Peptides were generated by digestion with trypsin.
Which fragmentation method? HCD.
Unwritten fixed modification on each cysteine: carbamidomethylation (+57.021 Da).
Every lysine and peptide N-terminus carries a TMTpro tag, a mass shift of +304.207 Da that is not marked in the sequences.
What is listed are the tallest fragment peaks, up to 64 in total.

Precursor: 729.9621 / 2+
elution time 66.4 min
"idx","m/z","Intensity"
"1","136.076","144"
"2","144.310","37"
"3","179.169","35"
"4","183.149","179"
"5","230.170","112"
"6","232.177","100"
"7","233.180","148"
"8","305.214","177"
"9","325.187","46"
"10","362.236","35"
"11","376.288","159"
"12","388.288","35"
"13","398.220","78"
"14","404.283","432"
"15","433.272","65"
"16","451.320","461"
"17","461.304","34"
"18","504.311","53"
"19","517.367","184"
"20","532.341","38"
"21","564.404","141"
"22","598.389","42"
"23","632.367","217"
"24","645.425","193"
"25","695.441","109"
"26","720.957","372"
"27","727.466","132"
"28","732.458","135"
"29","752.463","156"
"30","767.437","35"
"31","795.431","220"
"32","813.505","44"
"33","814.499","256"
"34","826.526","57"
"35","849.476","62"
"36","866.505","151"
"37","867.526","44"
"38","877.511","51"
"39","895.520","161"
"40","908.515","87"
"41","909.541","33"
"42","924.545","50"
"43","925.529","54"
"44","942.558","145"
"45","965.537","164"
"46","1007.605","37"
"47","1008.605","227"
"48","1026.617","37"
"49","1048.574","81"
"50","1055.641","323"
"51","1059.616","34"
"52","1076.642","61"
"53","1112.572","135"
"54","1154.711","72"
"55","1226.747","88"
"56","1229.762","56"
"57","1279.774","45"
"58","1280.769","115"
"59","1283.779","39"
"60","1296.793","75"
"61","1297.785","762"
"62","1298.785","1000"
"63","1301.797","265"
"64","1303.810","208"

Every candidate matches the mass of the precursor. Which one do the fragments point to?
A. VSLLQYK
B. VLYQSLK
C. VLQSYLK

C
Compare the matched b and y ions: 4 for A, 8 for B and 12 for C.

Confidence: confident, 99%
Fragment ions: {"y1": 451.320, "y2": 564.404, "y3": 727.466, "y4": 814.499, "y5": 942.558, "y6": 1055.641, "b1": 404.283, "b2": 517.367, "b3": 645.425, "b4": 732.458, "b5": 895.520, "b6": 1008.605, "y5-H2O": 924.545, "y5-NH3": 925.529, "b5-H2O": 877.511, "a1": 376.288, "a5": 867.526, "parent-H2O++": 720.957, "imm. Y": 136.076, "whole tag": 305.214}